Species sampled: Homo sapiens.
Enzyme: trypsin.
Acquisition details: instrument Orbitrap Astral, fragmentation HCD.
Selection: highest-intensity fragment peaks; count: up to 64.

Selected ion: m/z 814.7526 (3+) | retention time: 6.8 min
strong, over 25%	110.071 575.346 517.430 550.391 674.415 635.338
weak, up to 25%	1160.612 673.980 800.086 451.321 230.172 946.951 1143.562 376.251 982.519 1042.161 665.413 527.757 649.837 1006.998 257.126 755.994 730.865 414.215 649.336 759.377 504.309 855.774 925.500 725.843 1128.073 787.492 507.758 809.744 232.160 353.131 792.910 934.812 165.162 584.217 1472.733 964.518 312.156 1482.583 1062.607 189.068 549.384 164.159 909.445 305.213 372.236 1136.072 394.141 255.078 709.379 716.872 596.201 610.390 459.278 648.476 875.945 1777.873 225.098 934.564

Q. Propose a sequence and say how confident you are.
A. {"(tmtpro)-AQAVLEEDHYGMEDVK(tmtpro)": 0.99}

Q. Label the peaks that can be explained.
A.
  451.321 y1 +K(tmtpro)
  550.391 y2 +V
  665.413 y3 +D
  925.500 y5 +ME
  982.519 y6 +G
  376.251 b1 +(tmtpro)-A
  504.309 b2 +Q
  575.346 b3 +A
  674.415 b4 +V
  787.492 b5 +L
  1160.612 b8 +EED
  649.336 b9(2+) +H
  730.865 b10(2+) +Y
  759.377 b11(2+) +G
  946.951 b14(2+) +MED
  964.518 y6-H2O
  189.068 GM internal
  110.071 immonium H
  305.213 whole tag
  649.837 b9(2+) M+1

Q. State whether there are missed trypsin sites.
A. Zero.

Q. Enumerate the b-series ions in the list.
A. b1, b2, b3, b4, b5, b8, b9, b10, b11 and b14.

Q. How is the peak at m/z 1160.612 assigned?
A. That's b8 at m/z 1160.612, in other words the first 8 residues (AQAVLEED), charge 1+.